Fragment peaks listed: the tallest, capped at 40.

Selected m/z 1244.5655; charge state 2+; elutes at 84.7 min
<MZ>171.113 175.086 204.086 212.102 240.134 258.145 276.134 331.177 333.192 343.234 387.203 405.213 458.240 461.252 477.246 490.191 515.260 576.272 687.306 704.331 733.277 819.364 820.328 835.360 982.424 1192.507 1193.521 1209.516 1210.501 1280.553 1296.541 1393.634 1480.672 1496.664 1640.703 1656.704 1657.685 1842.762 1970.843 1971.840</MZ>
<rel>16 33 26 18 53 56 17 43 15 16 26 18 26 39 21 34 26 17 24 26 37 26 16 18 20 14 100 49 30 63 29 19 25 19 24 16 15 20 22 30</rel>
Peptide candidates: {"IGSIFGAW(+15.99)C(+57.02)SLSPNYDQDGAWK": "70%"}
Measured neutral mass: 2487.116 Da
Matched peaks: y10+ (1193.521), y11+ (1280.553), b3+ (258.145), b3-H2O+ (240.134), y4+ (461.252), internal PNYDQD (733.277), internal PNYD (490.191), y17+ 13C (1971.840), y7+ (819.364), y3-NH3+ (387.203), y6+ (704.331), y13+ (1480.672), y6-NH3+ (687.306), y14+ (1640.703), y17+ (1970.843), y8+ (982.424), y15+ (1842.762), y12+ (1393.634), internal PN (212.102), internal GSIF (405.213), internal FGA (276.134), y5+ (576.272), b2+ (171.113), y2+ (333.192)

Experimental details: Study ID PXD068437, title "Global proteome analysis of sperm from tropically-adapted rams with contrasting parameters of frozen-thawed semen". organism=Ovis aries. Conditions of this sample: strain: hair sheep. The protease used was trypsin. Run on Q Exactive Plus.